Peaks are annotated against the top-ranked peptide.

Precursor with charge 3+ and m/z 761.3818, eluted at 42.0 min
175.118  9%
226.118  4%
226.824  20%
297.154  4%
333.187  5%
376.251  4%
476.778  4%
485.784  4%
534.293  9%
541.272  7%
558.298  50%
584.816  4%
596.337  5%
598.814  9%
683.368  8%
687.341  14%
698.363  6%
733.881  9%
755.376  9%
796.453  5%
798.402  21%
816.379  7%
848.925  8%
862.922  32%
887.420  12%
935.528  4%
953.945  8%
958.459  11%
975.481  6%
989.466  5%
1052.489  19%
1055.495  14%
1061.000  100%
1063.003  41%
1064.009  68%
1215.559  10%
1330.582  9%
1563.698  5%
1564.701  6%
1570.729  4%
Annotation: 175.118 [y1] | 333.187 [y3] | 558.298 [y5] | 687.341 [y6] | 816.379 [y7] | 887.420 [y8] | 958.459 [y9] | 1215.559 [y11] | 1330.582 [y12] | 953.945 [y17(2+)] | 376.251 [b1] | 596.337 [b3] | 683.368 [b4] | 796.453 [b5] | 476.778 [b6(2+)] | 534.293 [b7(2+)] | 598.814 [b8(2+)] | 698.363 [b10(2+)] | 733.881 [b11(2+)] | 798.402 [b12(2+)] | 862.922 [b13(2+)] | 975.481 [b15(2+)] | 541.272 [y5-17] | 935.528 [b6-17] | 755.376 [precursor-18(3+)] | 226.118 [int(PQ)] | 297.154 [int(PQA)]
Candidates, best first:
1. [TMTpro]-AGYSLRDEQAAEEPQASR 0.99
Modifications: a TMTpro tag on the N-terminus; Formula: C89[13C]7H153N27[15N]2O35; Precursor error: -1.0 ppm; Intensity explained: 49%; Bonds covered: 14 of 17; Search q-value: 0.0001; Neutral mass: 2281.124 Da

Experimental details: Digestion of the proteins employed trypsin. Acquired on Orbitrap Fusion Lumos.